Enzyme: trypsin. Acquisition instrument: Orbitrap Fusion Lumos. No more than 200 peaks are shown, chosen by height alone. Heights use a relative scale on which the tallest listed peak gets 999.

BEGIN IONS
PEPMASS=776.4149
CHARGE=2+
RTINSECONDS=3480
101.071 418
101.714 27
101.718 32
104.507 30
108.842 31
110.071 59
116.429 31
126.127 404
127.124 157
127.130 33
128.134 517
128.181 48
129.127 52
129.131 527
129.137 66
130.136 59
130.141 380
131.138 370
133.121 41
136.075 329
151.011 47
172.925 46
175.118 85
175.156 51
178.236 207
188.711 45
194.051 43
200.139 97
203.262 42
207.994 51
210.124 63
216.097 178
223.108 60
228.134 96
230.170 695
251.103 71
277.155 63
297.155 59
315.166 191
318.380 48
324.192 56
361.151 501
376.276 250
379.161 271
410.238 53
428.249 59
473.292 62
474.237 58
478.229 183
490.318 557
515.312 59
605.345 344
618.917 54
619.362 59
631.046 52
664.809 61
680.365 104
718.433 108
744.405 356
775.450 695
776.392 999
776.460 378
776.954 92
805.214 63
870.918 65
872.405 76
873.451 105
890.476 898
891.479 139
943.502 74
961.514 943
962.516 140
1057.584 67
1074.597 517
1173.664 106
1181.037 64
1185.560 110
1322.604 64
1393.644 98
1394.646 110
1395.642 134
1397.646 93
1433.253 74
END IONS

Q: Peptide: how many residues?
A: 12 amino acid residues.

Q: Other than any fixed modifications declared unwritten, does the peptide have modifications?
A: Yes. To be listed: a TMT 6/10/11-plex tag on K12.

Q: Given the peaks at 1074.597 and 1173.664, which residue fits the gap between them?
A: A difference of 99.067 is observed; it matches valine (V), residue mass 99.068.

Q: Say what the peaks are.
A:
ion	m/z
y(1)	376.276
y(2)	490.318
y(3)	605.345
y(4)	718.433
y(6)	890.476
y(7)	961.514
y(8)	1074.597
y(9)	1173.664
b(2)	251.103
b(3)	379.161
b(4)	478.229
y(2)-NH3	473.292
y(6)-NH3	873.451
y(7)-H2O	943.502
b(3)-H2O	361.151
a(2)	223.108
int(QV-CO)	200.139
int(SQ)	216.097
int(QV)	228.134
int(SQV-H2O)	297.155
int(SQV)	315.166
int(SQVL)	428.249
imm(Q)	101.071
imm(Y)	136.075
tag ion	230.170
reporter	126.127
reporter	127.124
reporter	127.130
reporter	128.134
reporter	129.127
reporter	129.131
reporter	129.137
reporter	130.136
reporter	130.141
reporter	131.138
y(6) iso1	891.479
y(7) iso1	962.516

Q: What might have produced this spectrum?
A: YSQVLADGLDNK(+229.16) [very high]

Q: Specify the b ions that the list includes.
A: b2, b3 and b4.

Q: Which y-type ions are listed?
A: y1, y2, y3, y4, y6, y7, y8 and y9.